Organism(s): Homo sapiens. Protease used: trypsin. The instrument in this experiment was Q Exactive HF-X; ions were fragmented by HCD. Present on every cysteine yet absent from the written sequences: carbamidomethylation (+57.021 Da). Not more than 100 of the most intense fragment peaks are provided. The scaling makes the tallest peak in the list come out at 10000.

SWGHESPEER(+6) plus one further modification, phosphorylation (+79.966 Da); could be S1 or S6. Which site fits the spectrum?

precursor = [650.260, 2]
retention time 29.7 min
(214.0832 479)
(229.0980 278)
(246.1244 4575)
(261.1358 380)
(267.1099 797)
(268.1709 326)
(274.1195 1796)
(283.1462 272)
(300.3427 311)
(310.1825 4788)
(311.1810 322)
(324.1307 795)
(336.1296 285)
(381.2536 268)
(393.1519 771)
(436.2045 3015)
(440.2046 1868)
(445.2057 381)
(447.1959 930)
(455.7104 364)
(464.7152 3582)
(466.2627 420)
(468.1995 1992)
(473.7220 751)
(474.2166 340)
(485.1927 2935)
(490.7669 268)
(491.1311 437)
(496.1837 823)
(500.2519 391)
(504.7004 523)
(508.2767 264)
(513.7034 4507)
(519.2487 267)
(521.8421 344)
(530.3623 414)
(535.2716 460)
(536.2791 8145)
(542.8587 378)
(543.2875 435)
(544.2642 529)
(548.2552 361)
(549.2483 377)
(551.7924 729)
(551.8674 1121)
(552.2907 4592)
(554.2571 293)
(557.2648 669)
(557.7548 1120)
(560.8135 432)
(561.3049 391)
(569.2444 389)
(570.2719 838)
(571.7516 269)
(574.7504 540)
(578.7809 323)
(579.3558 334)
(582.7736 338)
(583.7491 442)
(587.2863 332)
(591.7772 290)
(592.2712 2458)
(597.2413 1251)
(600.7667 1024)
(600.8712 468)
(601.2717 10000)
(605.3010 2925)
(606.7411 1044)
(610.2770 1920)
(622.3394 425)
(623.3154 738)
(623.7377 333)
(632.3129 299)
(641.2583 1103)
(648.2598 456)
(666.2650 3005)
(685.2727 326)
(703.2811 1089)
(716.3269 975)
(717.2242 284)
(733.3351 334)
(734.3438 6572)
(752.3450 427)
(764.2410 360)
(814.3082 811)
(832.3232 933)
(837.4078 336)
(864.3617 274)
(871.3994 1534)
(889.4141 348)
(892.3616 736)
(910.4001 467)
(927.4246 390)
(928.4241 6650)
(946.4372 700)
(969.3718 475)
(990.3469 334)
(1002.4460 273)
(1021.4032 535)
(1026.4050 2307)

The residue carrying it is S6: SWGHES(ph)PEER(+6). On the basis of y7^2 at 485.1927, y8^2 at 513.7034 and y8 at 1026.4050, the site that fits is S6, not S1.

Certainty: 99%
Interpreted peaks:
246.1244  a2
267.1099  HE internal
274.1195  b2
310.1825  y2
324.1307  GHE internal
436.2045  y7-H3PO4^2
440.2046  a4
464.7152  y8-H3PO4^2
468.1995  b4
485.1927  y7^2
491.1311  GHES(ph) internal
504.7004  y8-H2O^2
513.7034  y8^2
519.2487  y4-NH3
536.2791  y4
557.7548  y9-H3PO4^2
569.2444  a5
597.2413  b5
601.2717  prec-H3PO4^2
605.3010  y5-H3PO4
606.7411  y9^2
641.2583  prec-H2O^2
666.2650  b6-H3PO4
685.2727  y5-H2O
703.2811  y5
734.3438  y6-H3PO4
764.2410  b6
814.3082  y6-H2O
832.3232  y6
871.3994  y7-H3PO4
892.3616  b8-H3PO4
928.4241  y8-H3PO4
969.3718  y7
990.3469  b8
1021.4032  b9-H3PO4
1026.4050  y8